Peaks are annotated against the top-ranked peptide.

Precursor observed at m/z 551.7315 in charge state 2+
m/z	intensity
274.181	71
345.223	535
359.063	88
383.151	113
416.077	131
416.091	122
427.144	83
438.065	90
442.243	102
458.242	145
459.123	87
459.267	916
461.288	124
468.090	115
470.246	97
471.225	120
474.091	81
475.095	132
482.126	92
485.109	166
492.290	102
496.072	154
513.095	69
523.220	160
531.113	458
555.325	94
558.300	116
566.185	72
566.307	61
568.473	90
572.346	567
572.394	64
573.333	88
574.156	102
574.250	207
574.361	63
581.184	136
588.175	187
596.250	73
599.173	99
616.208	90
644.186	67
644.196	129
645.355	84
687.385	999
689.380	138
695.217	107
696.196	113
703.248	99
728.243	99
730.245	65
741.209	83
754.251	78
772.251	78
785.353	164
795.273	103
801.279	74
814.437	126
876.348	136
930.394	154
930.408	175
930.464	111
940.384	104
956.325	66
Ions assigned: y3 345.22, internal-DY[+79.9663] 359.06, b3 416.09, y4-NH3 442.24, y4 459.27, internal-DY[+79.9663]D 474.09, b4-H2O 513.10, y8^2 523.22, b4 531.11, y5-NH3 555.33, y5 572.35, b5 644.20, y6 687.39, b6-NH3 741.21, y7 930.41
Sequence: GDY[+79.9663]DLNAVR
Reliability: firm
Other candidates: none close
Mods: phosphorylation on Y3 | Explained intensity: 47% | Protein: Transcription factor p65 (RELA, Q04206) | Position in protein: 150-158 | Taxon: Homo sapiens | Precursor neutral mass: 1101.448 Da | Residues the ladder does not order: A7-R9

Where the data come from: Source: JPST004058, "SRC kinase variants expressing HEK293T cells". Taxonomy: Homo sapiens. Sample conditions: strain: HEK293T; material: cell lysate; extract: TiO2 phosphopeptide enrichment. Peptides were produced with trypsin as the protease.